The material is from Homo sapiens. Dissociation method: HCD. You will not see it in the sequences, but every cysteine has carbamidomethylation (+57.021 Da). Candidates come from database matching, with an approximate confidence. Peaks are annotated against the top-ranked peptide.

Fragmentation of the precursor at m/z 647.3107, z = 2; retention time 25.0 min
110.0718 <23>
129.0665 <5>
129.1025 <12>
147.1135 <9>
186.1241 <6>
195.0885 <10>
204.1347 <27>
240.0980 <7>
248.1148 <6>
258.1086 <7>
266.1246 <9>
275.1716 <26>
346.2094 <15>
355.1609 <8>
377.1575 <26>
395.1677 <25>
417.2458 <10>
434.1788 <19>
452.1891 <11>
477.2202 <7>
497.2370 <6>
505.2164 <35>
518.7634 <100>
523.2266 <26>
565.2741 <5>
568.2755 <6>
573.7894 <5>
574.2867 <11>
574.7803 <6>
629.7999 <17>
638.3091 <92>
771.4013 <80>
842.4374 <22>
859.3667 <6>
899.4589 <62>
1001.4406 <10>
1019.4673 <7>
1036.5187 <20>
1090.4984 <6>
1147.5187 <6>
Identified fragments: y1 +K at 147.1135 | y2 +G at 204.1347 | y3 +A at 275.1716 | y4 +A at 346.2094 | y5 +A at 417.2458 | y8 +PEQ at 771.4013 | y9 +A at 842.4374 | y10 +G at 899.4589 | y11 +H at 1036.5187 | y11++ at 518.7634 | b2 +EQ at 258.1086 | b3 +H at 395.1677 | b4 +G at 452.1891 | b5 +A at 523.2266 | b11 at 1090.4984 | b12 +G at 1147.5187 | y1-H2O at 129.1025 | y2-H2O at 186.1241 | y12-H2O++ at 573.7894 | b2-H2O at 240.0980 | b3-H2O at 377.1575 | b4-H2O at 434.1788 | b5-H2O at 505.2164 | b8-H2O at 859.3667 | b10-H2O at 1001.4406 | p-H2O++ at 638.3091 | GA internal at 129.0665 | HG internal at 195.0885 | QH internal at 266.1246 | PEQ internal at 355.1609 | PEQAA internal at 497.2370 | PEQAAA internal at 568.2755 | imm H at 110.0718
Proposed peptide: EQHGAPEQAAAGK (very strong)
Elemental formula: C53H84N18O20
Matched intensity: 93%
Taxon: Homo sapiens
Stretches of unproven order: E1-Q2, P6-Q8